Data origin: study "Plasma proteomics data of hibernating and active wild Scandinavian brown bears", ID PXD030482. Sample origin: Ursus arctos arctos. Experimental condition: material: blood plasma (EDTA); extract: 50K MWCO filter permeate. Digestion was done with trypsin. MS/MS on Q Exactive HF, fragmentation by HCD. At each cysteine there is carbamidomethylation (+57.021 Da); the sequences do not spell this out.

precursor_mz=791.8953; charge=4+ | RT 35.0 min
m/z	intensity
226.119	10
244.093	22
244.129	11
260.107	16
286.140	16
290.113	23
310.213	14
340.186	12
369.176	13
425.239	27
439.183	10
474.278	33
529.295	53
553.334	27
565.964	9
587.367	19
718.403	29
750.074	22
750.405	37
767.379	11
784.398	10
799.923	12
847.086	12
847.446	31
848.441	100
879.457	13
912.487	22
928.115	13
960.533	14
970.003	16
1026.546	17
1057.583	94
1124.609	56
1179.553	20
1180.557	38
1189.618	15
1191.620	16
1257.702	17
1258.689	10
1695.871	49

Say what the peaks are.
474.278 -> y4 | 587.367 -> y5 | 718.403 -> y6 | 847.446 -> y7 | 960.533 -> y8 | 1057.583 -> y9 | 529.295 -> y9(2+) | 1257.702 -> y11 | 799.923 -> y14(2+) | 1695.871 -> y15 | 848.441 -> y15(2+) | 565.964 -> y15(3+) | 912.487 -> y16(2+) | 970.003 -> y17(2+) | 1026.546 -> y18(2+) | 1124.609 -> y20(2+) | 750.074 -> y20(3+) | 260.107 -> b3 | 244.093 -> internal-DQ | 244.129 -> internal-DK | 286.140 -> internal-DGL | 310.213 -> internal-PVI | 340.186 -> internal-LEP | 425.239 -> internal-PVID | 439.183 -> internal-PPED | 553.334 -> internal-PVIDK | 750.405 -> y20(3+) M+1

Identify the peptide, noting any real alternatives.
GMADQDGLEPVIDKPPEDSLPLEMLGNRK
Match confidence: 0.99
Next best: none

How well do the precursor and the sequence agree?
The deviation from the calculated m/z of 791.8955 is -0.3 ppm.